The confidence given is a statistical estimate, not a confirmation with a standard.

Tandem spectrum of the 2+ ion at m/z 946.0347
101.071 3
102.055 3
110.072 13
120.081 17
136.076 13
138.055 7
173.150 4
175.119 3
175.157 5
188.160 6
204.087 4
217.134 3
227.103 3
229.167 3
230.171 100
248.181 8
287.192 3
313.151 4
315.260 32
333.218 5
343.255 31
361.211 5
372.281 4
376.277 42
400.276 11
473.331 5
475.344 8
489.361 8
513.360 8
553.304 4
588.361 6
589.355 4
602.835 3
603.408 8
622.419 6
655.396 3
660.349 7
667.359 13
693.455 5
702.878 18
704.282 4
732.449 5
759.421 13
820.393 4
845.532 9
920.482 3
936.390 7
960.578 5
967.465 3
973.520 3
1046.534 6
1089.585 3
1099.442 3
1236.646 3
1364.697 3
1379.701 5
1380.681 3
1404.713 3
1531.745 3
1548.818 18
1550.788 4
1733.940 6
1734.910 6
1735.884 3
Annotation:
  376.277 y1 +K(tmt)
  489.361 y2 +L
  603.408 y3 +N
  732.449 y4 +E
  845.532 y5 +L
  1548.818 y12
  343.255 b1 +(tmt)-I
  655.396 b5
  1046.534 b8 +FED
  315.260 a1
  313.151 int PSGA
  102.055 Imm-E
  120.081 Imm-F
  230.171 cleaved tag
Possible identities: {"(tmt)-IPSGAFEDLENLK(tmt)": 0.99}
PTMs: a TMT 6/10/11-plex tag on the N-terminus and a TMT 6/10/11-plex tag on K13; Formula: C80[13C]8H141N17[15N]2O26; Calculated monoisotopic mass: 1890.0504 Da; Explained intensity: 51%; Protein: Peroxidasin homolog (PXDN, Q92626); Measured neutral mass: 1890.055 Da; Order not fixed by the main ion series: P2-A5, F6-D8

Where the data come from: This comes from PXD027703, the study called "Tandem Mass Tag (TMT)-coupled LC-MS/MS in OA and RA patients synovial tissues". The origin of the sample is Homo sapiens. The sample: run type: fraction series; material: synovial tissue; mixed groups: rheumatoid arthritis pools and osteoarthritis pools; extract: high pH reversed-phase peptide fraction. The digest was prepared with trypsin. Precursors were fragmented using HCD; instrument: Q Exactive.